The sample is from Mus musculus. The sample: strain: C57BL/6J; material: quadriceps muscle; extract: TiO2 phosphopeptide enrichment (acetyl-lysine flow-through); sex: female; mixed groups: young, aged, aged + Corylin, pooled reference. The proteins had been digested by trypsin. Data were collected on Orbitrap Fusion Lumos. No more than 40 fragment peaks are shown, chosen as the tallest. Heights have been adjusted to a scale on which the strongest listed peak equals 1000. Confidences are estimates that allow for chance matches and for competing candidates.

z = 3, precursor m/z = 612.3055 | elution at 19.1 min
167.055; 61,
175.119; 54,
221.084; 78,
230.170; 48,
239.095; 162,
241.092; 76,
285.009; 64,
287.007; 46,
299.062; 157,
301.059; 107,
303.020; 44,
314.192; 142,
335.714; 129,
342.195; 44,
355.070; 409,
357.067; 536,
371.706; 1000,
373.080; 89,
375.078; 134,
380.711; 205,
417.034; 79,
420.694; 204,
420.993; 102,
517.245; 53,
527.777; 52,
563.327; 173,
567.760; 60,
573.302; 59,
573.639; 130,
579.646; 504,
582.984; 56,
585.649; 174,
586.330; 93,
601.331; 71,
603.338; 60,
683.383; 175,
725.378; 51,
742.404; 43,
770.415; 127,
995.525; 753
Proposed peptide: [TMT6plex]-TRAS[Phospho]DPQSPPQVSR
How sure: 75%
Other contenders: [TMT6plex]-T[Phospho]RASDPQSPPQVSR (15%)
Protein: Serine/threonine-protein kinase TAO1 (Taok1, Q5F2E8) | Location: 414-427 | Species: Mus musculus
What each peak is, assuming the first:
371.706 → b5-H3PO4++
995.525 → y9
579.646 → precursor-H3PO4+++
420.694 → b5++
683.383 → y6
314.192 → b4-H3PO4++
770.415 → y7
586.330 → y5
567.760 → b8-H2O++
175.119 → y1
527.777 → b8-H3PO4++
230.170 → cleaved tag
342.195 → y6++
742.404 → b5-H3PO4